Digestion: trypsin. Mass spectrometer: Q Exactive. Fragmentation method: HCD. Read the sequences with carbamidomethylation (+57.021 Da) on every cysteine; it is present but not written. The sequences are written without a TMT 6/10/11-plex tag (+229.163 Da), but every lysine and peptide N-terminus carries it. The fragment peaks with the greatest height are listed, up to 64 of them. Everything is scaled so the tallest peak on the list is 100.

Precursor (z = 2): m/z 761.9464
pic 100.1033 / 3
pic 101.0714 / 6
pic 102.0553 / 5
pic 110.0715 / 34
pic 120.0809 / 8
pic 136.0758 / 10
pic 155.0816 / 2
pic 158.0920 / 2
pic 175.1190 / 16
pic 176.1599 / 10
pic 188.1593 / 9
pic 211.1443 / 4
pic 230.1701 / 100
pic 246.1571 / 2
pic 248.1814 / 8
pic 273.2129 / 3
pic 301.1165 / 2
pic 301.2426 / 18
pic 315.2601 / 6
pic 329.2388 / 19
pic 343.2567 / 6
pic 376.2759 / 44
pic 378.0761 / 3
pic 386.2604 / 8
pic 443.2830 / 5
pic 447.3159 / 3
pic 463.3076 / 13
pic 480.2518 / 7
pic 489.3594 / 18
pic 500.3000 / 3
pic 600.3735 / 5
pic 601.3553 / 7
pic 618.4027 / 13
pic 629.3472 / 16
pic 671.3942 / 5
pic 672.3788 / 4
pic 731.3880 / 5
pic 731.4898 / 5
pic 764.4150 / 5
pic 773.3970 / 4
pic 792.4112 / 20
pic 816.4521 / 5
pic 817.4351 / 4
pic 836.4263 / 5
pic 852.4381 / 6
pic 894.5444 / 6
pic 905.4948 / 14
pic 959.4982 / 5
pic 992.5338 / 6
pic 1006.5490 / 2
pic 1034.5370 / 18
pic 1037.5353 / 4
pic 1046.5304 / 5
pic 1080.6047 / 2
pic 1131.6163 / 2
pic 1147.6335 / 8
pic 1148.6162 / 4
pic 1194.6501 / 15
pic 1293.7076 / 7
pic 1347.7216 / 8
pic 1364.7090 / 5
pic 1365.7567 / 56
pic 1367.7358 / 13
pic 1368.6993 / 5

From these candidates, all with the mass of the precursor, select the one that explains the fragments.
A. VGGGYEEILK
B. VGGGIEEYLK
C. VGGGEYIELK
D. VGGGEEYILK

Best fit: C

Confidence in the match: 99%
Peak annotations:
Imm-E	102.0553
Imm-Y	136.0758
tag ion	230.1701
internal GGGE	301.1165
a(1)	301.2426
b(1)	329.2388
y(1)	376.2759
b(2)	386.2604
b(3)	443.2830
y(2)	489.3594
b(4)	500.3000
a(5)	601.3553
y(3)	618.4027
b(5)	629.3472
y(4)	731.4898
a(6)	764.4150
b(6)	792.4112
y(5)	894.5444
b(7)	905.4948
b(8)	1034.5370
y(7)	1080.6047
b(9)	1147.6335
y(9)	1194.6501